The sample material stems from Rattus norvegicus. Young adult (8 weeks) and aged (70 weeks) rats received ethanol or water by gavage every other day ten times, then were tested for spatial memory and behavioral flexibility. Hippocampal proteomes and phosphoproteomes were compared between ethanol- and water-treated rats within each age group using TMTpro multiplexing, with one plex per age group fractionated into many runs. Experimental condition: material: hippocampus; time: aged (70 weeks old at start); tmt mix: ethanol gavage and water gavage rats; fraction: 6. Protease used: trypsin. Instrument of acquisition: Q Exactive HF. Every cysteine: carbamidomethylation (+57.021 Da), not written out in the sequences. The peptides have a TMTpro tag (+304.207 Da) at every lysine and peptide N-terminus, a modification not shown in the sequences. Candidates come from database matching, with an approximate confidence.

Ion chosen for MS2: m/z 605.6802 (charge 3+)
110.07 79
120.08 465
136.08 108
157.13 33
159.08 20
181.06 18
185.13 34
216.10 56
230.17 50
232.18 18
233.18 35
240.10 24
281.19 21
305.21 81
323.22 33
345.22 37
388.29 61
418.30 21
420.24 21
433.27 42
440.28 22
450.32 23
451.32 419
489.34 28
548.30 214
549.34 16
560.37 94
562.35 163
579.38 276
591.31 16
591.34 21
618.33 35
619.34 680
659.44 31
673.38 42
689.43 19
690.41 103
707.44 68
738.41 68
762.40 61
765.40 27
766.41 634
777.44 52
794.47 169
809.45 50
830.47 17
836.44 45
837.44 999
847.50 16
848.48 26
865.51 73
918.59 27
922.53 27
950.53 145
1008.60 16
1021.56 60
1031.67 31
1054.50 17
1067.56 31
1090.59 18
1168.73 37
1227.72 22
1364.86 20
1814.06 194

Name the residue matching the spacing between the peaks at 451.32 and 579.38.
The match is glutamine (Q): gap 128.06, residue mass 128.06.

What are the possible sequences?
* QDAFALASQQK, near certain

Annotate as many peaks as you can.
b5	837.44
b3	619.34
b4	766.41
immonium F	120.08
y1	451.32
y2	579.38
b2	548.30
y4	794.47
y2-17	562.35
b6	950.53
y3-17	690.41
intact tag	305.21
y5	865.51
a4	738.41
y3	707.44
b7	1021.56
internal SQ	216.10
y4-17	777.44
a5	809.45
b1	433.27
internal AL	185.13
internal AL-28	157.13
a6	922.53
y5-17	848.48
a3	591.34
internal AS	159.08
y3-18	689.43
b8-18	1090.59
y5-18	847.50

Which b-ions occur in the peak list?
b1, b2, b3, b4, b5, b6 and b7.